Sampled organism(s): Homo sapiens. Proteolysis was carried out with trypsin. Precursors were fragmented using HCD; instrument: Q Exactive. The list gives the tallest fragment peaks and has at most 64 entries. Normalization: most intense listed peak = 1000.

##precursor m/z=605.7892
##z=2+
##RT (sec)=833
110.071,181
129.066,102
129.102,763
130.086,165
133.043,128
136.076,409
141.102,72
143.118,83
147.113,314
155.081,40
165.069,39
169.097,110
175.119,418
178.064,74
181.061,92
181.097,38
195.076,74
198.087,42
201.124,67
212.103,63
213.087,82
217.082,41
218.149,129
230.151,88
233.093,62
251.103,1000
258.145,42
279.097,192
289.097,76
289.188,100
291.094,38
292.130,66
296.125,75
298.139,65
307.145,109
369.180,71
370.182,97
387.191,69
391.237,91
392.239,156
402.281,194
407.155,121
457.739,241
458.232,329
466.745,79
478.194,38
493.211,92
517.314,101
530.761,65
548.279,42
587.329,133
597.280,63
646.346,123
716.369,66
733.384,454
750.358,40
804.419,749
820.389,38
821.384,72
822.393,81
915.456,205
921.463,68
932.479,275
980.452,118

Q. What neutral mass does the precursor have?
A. In daltons, 1209.564, from (m/z − 1.00728) × 2.

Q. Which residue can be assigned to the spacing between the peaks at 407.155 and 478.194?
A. Spacing 71.039 -> alanine (A), residue mass 71.037.

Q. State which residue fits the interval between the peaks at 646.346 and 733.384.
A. Peak-to-peak difference 87.038; matches serine (S), residue mass 87.032.

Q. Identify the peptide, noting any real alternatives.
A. DYQASEDKVR, 0.99

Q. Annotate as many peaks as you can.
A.
| m/z | ion |
|---|---|
| 175.119 | y1 |
| 402.281 | y3 |
| 517.314 | y4 |
| 646.346 | y5 |
| 733.384 | y6 |
| 804.419 | y7 |
| 932.479 | y8 |
| 466.745 | y8^2 |
| 548.279 | y9^2 |
| 279.097 | b2 |
| 407.155 | b3 |
| 478.194 | b4 |
| 915.456 | y8-NH3 |
| 457.739 | y8-H2O^2 |
| 458.232 | y8-NH3^2 |
| 251.103 | a2 |
| 597.280 | parent-NH3^2 |
| 217.082 | int(SE) |
| 292.130 | int(YQ) |
| 136.076 | imm Y |